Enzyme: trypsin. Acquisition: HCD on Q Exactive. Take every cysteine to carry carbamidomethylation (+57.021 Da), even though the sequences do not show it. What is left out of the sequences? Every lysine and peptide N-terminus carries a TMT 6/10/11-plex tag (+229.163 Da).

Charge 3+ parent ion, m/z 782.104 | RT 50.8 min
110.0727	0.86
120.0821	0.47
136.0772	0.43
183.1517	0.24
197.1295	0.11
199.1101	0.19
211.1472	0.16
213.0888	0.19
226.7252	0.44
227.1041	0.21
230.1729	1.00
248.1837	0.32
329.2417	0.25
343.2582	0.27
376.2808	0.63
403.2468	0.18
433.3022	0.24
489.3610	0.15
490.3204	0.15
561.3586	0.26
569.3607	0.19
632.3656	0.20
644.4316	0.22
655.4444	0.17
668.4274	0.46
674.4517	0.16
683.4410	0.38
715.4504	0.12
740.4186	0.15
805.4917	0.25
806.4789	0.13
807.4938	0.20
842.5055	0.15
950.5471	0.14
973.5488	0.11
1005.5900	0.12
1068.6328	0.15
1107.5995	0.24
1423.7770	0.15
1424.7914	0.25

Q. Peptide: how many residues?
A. 17 amino acid residues.

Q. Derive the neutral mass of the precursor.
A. 2343.290 Da, i.e. (m/z − 1.00728) × 3.

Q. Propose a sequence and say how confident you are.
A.
#1 LSTLYNADVGLYMLANK: 90%

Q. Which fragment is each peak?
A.
136.0772: immonium Y
230.1729: whole tag
343.2582: b1+
376.2808: y1+
403.2468: y5++
490.3204: y2+
561.3586: y3+
644.4316: b4+
674.4517: y4+
805.4917: y5+
807.4938: b5+
1107.5995: b8+
1423.7770: y11+
1424.7914: y11+ 13C

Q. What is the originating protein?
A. Inositol phosphorylceramide glucuronosyltransferase 1 (IPUT1, Q8GWB7), residues 220 to 236 (not unique: other genes encoding it, 1).

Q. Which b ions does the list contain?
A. b1, b4, b5 and b8.

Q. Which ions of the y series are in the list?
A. y1, y2, y3, y4, y5 and y11.